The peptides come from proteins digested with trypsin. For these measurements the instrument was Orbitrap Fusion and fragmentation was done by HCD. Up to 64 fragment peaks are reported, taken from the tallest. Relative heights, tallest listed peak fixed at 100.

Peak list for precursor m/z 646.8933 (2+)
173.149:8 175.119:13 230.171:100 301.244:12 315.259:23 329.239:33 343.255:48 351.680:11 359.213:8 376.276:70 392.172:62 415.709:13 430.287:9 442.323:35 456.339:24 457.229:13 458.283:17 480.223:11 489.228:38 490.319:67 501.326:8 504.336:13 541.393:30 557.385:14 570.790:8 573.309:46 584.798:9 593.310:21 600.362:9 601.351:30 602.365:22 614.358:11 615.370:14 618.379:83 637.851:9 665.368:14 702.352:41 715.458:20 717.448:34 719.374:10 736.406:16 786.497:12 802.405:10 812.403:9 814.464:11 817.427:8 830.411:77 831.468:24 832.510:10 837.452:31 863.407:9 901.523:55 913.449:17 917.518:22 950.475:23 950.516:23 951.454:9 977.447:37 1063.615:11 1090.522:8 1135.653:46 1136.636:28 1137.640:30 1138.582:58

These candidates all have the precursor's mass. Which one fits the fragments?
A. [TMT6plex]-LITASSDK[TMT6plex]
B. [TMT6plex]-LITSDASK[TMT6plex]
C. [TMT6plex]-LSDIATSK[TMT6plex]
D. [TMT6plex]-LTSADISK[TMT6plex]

A ([TMT6plex]-LITASSDK[TMT6plex]).

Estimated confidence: confident, 99%
Fragment annotation:
ion	m/z
cleaved tag	230.17
a1	315.26
b1	343.26
y1	376.28
b2	456.34
b3	557.39
y4	665.37
b5	715.46
y5-17	719.37
y5	736.41
y6	837.45
b7	917.52
Another precursor seems to contribute: [TMT6plex]-LSATLADC[Carbamidomethyl]GR (2+), giving y1 175.12, y3 392.17, b2 430.29, b3 501.33, b6 786.50, y8 863.41, b7 901.52